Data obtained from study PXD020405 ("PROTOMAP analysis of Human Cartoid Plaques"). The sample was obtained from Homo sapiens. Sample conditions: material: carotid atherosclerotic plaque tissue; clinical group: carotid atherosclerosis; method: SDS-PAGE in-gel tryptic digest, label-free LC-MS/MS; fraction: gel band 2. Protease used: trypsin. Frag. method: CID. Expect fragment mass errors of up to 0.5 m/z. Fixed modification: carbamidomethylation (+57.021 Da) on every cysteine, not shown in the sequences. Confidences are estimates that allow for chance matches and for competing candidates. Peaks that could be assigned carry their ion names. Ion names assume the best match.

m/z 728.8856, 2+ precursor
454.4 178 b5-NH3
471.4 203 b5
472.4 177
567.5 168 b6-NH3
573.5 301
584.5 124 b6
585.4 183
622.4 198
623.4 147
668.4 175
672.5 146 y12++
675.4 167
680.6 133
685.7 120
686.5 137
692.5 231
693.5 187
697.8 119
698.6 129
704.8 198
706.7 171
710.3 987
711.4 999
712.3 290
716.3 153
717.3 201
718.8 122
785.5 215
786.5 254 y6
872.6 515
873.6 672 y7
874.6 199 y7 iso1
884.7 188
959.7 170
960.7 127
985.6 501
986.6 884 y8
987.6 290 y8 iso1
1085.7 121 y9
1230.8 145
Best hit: LSGNVLSYTFQ(+0.98)VK (0.45); alternatively LSGN(+0.98)VLSYTFQVK (0.10); alternatively none of these (0.45)